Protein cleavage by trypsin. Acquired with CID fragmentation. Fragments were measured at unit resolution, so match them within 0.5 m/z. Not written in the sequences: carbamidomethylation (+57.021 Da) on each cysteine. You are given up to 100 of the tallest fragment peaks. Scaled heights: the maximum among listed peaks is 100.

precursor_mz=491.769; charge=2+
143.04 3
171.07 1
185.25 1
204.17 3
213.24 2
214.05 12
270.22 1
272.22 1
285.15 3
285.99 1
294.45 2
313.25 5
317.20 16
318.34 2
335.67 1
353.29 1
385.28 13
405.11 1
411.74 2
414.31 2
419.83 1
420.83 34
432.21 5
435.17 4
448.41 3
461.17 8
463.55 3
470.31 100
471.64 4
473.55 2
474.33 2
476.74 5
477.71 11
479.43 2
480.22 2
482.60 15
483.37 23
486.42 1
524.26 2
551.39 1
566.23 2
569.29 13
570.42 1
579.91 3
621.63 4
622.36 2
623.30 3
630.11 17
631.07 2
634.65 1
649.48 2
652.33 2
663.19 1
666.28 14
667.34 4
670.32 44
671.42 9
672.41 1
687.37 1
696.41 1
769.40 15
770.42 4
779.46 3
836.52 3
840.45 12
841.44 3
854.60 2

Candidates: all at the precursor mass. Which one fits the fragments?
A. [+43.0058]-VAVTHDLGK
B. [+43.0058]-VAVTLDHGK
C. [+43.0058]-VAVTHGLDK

Option A. Looking at matched b and y ions, we get 19 for A, 15 for B and 15 for C.

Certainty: 85%
Ions assigned: 204.17 y2 +GK | 317.20 y3 +L | 432.21 y4 +D | 569.29 y5 +H | 670.32 y6 +T | 769.40 y7 +V | 385.28 y7++ | 840.45 y8 +A | 420.83 y8++ | 143.04 b1 +[+43.0058]-V | 214.05 b2 +A | 313.25 b3 +V | 666.28 b6 +THD | 779.46 b7 +L | 836.52 b8 +G | 482.60 parent-H2O++ | 570.42 y5 13C | 667.34 b6 13C | 671.42 y6 13C | 770.42 y7 13C | 841.44 y8 13C